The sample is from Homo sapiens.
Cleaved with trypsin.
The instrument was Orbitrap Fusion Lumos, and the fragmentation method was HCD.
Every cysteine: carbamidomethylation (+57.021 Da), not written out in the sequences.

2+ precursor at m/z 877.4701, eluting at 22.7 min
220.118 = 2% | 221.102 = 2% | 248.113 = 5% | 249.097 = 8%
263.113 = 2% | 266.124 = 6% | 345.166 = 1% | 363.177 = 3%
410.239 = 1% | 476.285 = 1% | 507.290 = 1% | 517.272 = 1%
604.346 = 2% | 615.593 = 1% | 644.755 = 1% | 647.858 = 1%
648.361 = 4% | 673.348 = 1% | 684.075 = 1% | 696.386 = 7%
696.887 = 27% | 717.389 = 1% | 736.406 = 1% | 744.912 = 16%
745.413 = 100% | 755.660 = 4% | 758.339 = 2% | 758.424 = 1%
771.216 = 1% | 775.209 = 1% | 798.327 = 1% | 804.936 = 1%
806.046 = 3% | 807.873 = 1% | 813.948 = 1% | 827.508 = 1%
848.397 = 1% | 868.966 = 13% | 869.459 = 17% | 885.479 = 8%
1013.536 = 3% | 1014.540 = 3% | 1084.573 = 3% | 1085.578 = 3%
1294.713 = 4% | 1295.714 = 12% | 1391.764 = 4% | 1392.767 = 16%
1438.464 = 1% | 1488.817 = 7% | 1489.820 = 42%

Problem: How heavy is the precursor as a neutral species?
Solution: Neutral mass: 1752.926 Da; formula: (m/z − 1.00728) × 2.

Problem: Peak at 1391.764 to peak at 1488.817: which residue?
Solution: The gap amounts to 97.053; the matching residue is proline (P) at residue mass 97.053.

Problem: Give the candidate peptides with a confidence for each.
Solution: QHPPPLAQPALSPASSR
Chance of being right: 0.99

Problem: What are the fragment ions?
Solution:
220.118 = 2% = none | 221.102 = 2% = none | 248.113 = 5% = b2-H2O | 249.097 = 8% = b2-NH3
263.113 = 2% = none | 266.124 = 6% = b2 | 345.166 = 1% = b3-H2O | 363.177 = 3% = b3
410.239 = 1% = PLAQ internal | 476.285 = 1% = PPPLA internal | 507.290 = 1% = PPLAQ internal | 517.272 = 1% = y5
604.346 = 2% = PPPLAQ internal | 615.593 = 1% = none | 644.755 = 1% = none | 647.858 = 1% = y13^2
648.361 = 4% = none | 673.348 = 1% = none | 684.075 = 1% = none | 696.386 = 7% = y14^2
696.887 = 27% = none | 717.389 = 1% = y7 | 736.406 = 1% = none | 744.912 = 16% = y15^2
745.413 = 100% = none | 755.660 = 4% = none | 758.339 = 2% = none | 758.424 = 1% = none
771.216 = 1% = none | 775.209 = 1% = none | 798.327 = 1% = none | 804.936 = 1% = none
806.046 = 3% = none | 807.873 = 1% = none | 813.948 = 1% = none | 827.508 = 1% = none
848.397 = 1% = none | 868.966 = 13% = none | 869.459 = 17% = b8 | 885.479 = 8% = y9
1013.536 = 3% = y10 | 1014.540 = 3% = y10 13C | 1084.573 = 3% = y11 | 1085.578 = 3% = y11 13C
1294.713 = 4% = y13 | 1295.714 = 12% = none | 1391.764 = 4% = y14 | 1392.767 = 16% = none
1438.464 = 1% = none | 1488.817 = 7% = y15 | 1489.820 = 42% = none

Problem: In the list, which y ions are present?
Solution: y5, y7, y9, y10, y11, y13, y14 and y15.